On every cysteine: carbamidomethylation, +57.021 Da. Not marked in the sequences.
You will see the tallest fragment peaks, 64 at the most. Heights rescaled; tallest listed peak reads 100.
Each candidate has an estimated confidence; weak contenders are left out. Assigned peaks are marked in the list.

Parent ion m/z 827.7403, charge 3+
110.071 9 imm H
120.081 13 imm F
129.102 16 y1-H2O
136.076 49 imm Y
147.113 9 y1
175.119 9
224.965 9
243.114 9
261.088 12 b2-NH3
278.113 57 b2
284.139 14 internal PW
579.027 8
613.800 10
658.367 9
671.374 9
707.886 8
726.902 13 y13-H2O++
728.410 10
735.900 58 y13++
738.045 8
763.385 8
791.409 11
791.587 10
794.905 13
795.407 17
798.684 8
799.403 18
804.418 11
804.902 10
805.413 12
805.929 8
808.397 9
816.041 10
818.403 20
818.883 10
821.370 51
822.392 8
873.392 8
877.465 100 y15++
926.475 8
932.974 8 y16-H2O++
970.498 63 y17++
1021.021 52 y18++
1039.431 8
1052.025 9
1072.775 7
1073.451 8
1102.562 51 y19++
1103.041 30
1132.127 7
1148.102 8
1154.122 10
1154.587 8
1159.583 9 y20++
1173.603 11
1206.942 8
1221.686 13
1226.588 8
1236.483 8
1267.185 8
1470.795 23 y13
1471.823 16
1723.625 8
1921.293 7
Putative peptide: YNYTGEPWPSISHLAKDFIDK
Assignment confidence: 90%
PTMs: none; Formula: C116H165N27O34; Calculated monoisotopic mass: 2480.2012 Da; Precursor error: -0.9 ppm; Intensity explained: 52%; Bonds covered: 7 of 20; Measured neutral mass: 2480.199 Da

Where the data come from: Experimental condition: run type: standard. Tandem mass spectra were obtained by HCD. The peptides are synthetic standards.